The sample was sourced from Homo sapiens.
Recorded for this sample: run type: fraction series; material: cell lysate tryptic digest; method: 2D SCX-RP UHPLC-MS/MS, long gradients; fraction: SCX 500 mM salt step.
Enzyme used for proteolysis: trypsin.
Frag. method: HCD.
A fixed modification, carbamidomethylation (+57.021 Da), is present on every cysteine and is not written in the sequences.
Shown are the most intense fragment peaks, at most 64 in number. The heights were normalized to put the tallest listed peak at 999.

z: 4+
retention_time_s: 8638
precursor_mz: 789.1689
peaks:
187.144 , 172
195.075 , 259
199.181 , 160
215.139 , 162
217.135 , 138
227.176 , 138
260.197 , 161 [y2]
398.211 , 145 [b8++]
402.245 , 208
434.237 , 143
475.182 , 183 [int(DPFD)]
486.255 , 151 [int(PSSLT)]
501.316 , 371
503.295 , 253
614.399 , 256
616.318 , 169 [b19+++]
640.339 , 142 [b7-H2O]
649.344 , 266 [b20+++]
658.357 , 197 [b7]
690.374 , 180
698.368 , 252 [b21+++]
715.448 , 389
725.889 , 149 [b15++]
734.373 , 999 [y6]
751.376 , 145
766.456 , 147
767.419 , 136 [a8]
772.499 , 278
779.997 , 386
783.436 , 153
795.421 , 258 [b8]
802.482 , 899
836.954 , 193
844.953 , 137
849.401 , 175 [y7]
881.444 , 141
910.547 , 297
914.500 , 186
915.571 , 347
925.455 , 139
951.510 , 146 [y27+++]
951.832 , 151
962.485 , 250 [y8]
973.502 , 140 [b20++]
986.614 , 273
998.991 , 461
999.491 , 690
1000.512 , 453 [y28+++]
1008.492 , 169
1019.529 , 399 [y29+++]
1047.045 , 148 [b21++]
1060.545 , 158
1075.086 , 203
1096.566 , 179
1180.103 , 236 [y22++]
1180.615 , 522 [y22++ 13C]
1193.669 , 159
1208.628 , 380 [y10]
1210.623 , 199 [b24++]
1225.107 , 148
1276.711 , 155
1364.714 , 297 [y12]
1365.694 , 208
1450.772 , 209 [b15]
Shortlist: {"PGFTALAHPSSLTIGTTHGVFVLDPFDDLK": 0.99}
Formula: C146H221N35O43
Calculated mass: 3152.6183 Da
Error: +8.9 ppm
Explained intensity: 42%
Cleavages seen: 14 of 29
Species: Homo sapiens
Measured neutral mass: 3152.646 Da
Stretches of unproven order: T4-A7, P9-G15, T16-H18, P25-D28, L29-K30